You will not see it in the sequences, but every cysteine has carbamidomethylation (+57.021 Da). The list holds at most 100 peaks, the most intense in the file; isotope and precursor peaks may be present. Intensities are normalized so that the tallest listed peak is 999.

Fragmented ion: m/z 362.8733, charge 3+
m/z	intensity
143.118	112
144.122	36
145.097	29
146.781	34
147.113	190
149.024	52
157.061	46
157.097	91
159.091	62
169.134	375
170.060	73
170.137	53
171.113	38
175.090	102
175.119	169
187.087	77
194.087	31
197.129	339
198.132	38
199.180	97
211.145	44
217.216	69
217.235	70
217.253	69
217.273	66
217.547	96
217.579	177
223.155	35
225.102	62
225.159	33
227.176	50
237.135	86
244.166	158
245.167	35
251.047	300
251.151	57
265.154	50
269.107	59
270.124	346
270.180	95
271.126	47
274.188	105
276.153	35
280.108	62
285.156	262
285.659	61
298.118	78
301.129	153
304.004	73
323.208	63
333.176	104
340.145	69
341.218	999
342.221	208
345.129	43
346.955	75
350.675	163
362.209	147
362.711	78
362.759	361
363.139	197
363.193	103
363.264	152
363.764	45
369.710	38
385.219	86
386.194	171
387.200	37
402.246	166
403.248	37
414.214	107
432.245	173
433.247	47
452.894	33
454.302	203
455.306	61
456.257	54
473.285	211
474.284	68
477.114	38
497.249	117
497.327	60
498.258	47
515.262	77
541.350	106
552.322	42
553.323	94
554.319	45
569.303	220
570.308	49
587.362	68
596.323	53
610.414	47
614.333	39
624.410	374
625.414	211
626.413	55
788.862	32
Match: YHLTVAQVR
Est. probability: 99%
Cleavages seen: 7 of 8
Protein match: glutamate carboxypeptidase II (FOLH1, F1MUP1)
Taxon: Bos taurus
Measured neutral mass: 1085.598 Da
Stretches of unproven order: Y1-H2
Annotation: 473.285 y(4), 175.119 y(1), 402.246 y(3), 301.129 b(2), 497.249 b(4)-H2O, 414.214 b(3), 274.188 y(2), 385.219 y(3)-NH3, 515.262 b(4), 474.284 y(4)+i, 456.257 y(4)-NH3, 596.323 b(5)-H2O, 498.258 b(4)-H2O+i, 614.333 b(5), 403.248 y(3)+i
Probable second peptide in the scan: VGIIPPK (2+, m/z 362.24): 147.113 y(1), 157.097 b(2), 244.166 y(2), 270.180 b(3), 341.218 y(3), 454.302 y(4), 624.410 y(6)

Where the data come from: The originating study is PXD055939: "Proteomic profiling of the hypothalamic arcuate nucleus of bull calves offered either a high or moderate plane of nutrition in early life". The sample was prepared from Bos taurus. The proteins had been digested by trypsin. MS/MS on Q Exactive HF, fragmentation by HCD.